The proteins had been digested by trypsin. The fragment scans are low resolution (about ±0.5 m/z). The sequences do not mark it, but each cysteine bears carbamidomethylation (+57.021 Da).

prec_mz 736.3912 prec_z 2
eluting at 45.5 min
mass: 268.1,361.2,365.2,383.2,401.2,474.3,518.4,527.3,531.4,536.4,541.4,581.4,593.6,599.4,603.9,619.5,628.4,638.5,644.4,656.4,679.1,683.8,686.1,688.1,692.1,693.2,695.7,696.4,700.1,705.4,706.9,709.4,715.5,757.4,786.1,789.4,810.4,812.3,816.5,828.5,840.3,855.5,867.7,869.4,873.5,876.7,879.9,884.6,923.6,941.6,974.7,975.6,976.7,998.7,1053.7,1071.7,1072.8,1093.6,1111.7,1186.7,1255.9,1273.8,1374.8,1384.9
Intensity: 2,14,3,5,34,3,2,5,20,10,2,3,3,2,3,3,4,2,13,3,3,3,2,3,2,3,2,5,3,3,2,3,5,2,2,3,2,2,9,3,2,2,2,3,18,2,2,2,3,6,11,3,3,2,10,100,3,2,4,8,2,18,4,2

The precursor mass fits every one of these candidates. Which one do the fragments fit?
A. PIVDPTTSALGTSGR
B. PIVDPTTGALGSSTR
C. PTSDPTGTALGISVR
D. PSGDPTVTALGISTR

Answer: C

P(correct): 0.99
Fragment assignments:
| m/z | ion |
|---|---|
| 1071.7 | y11 |
| 401.2 | b4 |
| 531.4 | y5 |
| 873.5 | y9 |
| 1273.8 | y13 |
| 361.2 | y3 |
| 644.4 | y6 |
| 974.7 | y10 |
| 536.4 | y11^2+ |
| 1053.7 | y11-H2O |
| 816.5 | y8 |
| 1186.7 | y12 |
| 941.6 | b10 |
| 715.5 | y7 |
| 383.2 | b4-H2O |
| 1111.7 | b12 |
| 1374.8 | y14 |
| 656.4 | b7 |
| 581.4 | b6-H2O |
| 474.3 | y4 |
| 1072.8 | y11 isotope |
| 828.5 | b9 |
| 923.6 | b10-H2O |
| 688.1 | y14^2+ |
| 975.6 | y10 isotope |
| 1093.6 | b12-H2O |
| 599.4 | b6 |
| 757.4 | b8 |
| 810.4 | b9-H2O |
| 1255.9 | y13-H2O |
| 855.5 | y9-H2O |